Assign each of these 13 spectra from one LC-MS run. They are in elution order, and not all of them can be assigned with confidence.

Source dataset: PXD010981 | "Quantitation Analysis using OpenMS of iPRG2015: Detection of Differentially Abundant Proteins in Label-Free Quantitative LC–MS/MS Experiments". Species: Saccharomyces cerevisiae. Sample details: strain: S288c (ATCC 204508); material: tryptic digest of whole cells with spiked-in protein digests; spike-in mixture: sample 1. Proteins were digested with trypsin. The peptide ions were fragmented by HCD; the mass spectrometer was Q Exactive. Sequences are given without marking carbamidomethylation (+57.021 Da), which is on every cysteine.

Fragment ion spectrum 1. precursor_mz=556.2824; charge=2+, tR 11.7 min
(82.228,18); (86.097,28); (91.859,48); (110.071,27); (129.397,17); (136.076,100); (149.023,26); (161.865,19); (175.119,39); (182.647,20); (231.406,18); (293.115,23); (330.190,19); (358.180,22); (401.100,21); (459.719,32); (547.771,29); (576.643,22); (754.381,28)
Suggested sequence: NSRPQQPER (about even)
Peak assignments: y1 (175.119) | a3 (330.190) | b3 (358.180) | p-17^2 (547.771) | y6 (754.381)

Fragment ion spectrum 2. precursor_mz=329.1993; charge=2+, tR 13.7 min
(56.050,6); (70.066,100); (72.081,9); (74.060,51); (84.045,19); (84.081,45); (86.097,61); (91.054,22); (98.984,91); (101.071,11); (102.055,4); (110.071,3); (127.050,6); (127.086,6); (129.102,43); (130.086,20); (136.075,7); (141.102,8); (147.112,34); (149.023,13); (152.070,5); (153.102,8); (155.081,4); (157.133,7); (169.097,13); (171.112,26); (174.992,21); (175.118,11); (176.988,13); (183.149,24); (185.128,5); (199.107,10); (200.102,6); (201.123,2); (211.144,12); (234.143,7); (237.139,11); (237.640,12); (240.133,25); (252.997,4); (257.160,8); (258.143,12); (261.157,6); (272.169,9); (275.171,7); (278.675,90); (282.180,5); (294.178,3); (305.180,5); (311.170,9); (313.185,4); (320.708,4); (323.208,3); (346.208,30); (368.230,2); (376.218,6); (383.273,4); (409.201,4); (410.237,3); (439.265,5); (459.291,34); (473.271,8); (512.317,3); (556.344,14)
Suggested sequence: no reliable match

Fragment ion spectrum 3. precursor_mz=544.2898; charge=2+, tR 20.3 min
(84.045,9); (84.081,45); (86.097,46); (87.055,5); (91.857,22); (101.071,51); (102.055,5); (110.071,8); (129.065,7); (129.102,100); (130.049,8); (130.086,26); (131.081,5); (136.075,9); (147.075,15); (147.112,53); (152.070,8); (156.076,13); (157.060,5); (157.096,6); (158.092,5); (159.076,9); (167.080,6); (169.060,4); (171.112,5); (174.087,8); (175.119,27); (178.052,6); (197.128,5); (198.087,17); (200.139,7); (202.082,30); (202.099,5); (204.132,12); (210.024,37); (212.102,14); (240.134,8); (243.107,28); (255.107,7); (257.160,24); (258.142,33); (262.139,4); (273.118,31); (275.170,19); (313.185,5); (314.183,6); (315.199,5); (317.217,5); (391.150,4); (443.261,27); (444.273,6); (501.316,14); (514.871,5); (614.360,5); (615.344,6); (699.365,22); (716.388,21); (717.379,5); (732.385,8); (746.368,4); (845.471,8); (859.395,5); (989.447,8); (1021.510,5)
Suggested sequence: NSAVTTAPAQK (highly likely)
PTMs: none | Elemental formula: C45H78N14O17 | Matched intensity: 54%
Peak assignments: immonium Q-17 (84.045) | immonium K-17 (84.081) | a1 (87.055) | immonium Q (101.071) | y1-18 (129.102) | y1-17 (130.086) | y1 (147.112) | a2 (174.087) | b2 (202.082) | int APA (240.134) | b3-18 (255.107) | y2-18 (257.160) | y2-17 (258.142) | b3 (273.118) | y2 (275.170) | y4 (443.261) | y6 (615.344) | y7-17 (699.365) | y7 (716.388)

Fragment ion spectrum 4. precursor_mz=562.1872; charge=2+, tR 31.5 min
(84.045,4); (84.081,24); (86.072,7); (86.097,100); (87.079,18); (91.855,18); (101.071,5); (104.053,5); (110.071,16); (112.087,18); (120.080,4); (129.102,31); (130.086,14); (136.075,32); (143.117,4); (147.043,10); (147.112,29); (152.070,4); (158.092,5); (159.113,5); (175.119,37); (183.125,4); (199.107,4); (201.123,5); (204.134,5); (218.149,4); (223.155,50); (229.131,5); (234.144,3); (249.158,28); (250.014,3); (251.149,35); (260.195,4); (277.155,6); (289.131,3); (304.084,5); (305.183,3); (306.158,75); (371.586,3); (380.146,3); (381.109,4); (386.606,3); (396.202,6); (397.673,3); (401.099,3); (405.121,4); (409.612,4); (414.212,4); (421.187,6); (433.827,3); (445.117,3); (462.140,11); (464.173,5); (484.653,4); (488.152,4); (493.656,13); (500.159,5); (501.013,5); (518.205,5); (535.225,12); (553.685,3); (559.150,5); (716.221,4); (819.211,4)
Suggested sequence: no peptide assigned

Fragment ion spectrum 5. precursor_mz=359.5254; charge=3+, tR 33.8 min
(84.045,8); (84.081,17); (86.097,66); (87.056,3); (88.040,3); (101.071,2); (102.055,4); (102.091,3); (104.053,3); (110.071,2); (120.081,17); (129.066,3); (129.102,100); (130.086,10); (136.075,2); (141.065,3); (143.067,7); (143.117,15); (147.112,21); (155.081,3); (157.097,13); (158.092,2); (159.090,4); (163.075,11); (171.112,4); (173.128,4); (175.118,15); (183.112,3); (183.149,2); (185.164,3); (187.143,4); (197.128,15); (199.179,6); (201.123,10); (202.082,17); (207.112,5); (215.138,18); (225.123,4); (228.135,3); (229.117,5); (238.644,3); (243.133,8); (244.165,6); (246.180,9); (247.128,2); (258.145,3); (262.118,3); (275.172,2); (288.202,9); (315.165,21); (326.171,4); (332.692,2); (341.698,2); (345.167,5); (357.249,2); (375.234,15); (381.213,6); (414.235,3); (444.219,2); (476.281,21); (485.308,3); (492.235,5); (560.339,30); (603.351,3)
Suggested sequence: unassigned

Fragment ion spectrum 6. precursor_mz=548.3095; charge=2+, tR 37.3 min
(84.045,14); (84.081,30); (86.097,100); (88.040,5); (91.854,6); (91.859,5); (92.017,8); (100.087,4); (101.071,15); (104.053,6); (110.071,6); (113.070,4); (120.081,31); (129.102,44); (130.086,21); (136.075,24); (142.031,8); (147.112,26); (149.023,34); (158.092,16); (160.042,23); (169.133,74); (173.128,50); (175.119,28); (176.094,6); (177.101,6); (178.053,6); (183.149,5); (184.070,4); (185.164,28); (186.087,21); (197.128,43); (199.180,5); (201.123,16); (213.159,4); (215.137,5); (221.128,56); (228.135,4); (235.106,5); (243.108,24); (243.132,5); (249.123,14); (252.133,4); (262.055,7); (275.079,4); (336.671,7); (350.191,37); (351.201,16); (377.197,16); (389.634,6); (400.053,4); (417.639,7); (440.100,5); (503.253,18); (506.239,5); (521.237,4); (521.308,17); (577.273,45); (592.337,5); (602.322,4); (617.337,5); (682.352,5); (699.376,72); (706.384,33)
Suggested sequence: TVPVPVNNQK (more likely than not)
Peak assignments: immonium Q-17 (84.045) | immonium K-17 (84.081) | immonium Q (101.071) | y1-18 (129.102) | y1-17 (130.086) | y1 (147.112) | a2 (173.128) | b2 (201.123) | y6^2 (350.191) | y4 (503.253) | y5 (602.322) | y6-17 (682.352) | y6 (699.376)

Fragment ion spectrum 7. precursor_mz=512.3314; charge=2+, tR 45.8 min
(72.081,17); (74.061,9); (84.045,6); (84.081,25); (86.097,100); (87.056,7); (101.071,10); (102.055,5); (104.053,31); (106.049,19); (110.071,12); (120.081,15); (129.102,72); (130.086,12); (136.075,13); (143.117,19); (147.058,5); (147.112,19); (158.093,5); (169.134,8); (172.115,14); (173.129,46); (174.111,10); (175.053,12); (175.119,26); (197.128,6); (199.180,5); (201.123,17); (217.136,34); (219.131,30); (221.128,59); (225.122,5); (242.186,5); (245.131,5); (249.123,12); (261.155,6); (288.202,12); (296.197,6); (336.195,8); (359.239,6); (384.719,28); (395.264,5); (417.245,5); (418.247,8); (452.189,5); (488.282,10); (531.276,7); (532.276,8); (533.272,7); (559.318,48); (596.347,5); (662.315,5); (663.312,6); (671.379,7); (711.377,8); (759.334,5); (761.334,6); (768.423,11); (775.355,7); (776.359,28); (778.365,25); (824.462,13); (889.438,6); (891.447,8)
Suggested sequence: KAVPPSLALK (less likely)
Peak assignments: immonium V (72.081) | immonium K-17 (84.081) | immonium L/I (86.097) | y1-18 (129.102) | y1-17 (130.086) | y1 (147.112) | y2-18 (242.186)

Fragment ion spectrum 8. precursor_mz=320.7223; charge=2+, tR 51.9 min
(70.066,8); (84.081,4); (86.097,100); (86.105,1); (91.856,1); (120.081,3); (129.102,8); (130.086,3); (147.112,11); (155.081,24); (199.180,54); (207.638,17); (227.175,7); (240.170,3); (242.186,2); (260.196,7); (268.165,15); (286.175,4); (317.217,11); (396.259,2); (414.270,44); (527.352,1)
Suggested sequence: no peptide assigned

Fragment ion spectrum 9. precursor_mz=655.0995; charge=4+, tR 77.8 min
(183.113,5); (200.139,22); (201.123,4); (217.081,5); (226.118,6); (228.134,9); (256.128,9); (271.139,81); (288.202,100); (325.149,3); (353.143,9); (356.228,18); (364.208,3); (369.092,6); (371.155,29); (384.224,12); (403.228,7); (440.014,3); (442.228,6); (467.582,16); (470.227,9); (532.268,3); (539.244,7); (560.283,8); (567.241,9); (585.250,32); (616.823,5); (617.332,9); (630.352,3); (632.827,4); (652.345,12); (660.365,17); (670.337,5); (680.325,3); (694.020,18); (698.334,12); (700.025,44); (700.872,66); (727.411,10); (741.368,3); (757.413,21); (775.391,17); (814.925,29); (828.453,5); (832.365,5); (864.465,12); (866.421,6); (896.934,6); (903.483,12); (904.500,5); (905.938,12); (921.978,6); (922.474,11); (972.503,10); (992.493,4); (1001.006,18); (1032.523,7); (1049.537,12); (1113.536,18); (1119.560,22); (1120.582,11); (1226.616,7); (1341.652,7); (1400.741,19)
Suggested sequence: unknown

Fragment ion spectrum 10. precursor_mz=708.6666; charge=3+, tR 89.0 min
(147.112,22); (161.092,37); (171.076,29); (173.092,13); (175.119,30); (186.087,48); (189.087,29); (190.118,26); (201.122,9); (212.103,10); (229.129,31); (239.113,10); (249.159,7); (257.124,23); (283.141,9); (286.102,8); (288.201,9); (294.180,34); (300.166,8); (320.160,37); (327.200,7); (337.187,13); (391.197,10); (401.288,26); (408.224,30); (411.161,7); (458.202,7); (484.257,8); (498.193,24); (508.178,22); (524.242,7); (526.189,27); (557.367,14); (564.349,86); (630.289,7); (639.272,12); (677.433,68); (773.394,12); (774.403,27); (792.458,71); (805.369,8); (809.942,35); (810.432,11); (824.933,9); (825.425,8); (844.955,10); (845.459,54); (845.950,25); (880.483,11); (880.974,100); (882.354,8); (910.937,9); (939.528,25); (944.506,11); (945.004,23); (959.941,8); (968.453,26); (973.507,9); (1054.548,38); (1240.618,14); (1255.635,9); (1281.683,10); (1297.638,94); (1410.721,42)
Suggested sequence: no confident match

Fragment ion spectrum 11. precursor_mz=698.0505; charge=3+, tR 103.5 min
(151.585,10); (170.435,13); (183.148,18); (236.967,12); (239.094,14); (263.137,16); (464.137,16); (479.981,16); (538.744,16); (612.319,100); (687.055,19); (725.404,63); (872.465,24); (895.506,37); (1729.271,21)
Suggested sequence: LPETENLSTVIGILGSGVHR (about even)
Peak assignments: a2 (183.148) | y6 (612.319) | y7 (725.404) | y9 (895.506)

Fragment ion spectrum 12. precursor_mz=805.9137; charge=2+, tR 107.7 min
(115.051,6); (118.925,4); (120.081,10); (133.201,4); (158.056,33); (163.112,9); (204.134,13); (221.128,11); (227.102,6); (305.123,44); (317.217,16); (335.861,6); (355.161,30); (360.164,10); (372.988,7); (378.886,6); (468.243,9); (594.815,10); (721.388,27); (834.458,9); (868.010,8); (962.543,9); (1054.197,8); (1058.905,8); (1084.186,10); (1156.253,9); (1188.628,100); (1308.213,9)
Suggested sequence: no peptide assigned

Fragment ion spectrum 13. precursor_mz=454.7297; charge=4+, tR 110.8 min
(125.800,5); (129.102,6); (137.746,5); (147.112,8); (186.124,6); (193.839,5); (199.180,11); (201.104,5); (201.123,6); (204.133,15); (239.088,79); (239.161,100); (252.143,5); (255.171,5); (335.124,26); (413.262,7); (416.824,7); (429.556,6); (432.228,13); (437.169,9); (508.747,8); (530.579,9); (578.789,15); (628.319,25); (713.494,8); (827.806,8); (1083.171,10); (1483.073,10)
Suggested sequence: unidentified